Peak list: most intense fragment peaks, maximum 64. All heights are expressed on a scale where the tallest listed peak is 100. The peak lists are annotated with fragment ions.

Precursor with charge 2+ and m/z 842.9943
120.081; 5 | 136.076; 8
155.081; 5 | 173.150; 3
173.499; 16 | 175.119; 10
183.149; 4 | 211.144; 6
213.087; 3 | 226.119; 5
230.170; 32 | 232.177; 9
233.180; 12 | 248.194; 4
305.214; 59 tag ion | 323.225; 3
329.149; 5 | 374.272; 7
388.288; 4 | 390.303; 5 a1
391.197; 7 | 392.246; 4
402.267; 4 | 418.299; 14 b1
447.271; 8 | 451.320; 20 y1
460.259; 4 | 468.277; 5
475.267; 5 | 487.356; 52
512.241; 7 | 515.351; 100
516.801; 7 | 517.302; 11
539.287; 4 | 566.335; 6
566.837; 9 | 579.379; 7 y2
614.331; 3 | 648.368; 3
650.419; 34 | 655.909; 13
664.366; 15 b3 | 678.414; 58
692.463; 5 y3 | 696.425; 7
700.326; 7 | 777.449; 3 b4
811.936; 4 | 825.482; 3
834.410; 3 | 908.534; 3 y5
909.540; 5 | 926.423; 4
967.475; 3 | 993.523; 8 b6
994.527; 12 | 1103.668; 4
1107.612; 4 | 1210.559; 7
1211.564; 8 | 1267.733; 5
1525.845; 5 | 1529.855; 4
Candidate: (+304.21)-LMDITDIQK(+304.21)
ID confidence: high
Modifications: a TMTpro tag on the N-terminus and a TMTpro tag on K9 | Monoisotopic mass: 1683.9726 Da | Bonds covered: 6 of 8 | Residues the ladder does not order: M2-D3, T5-D6

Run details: Sampled organism(s): Rattus norvegicus. Sample details: material: whole brain. Enzyme: trypsin. How were the spectra acquired? On Orbitrap Fusion, using HCD.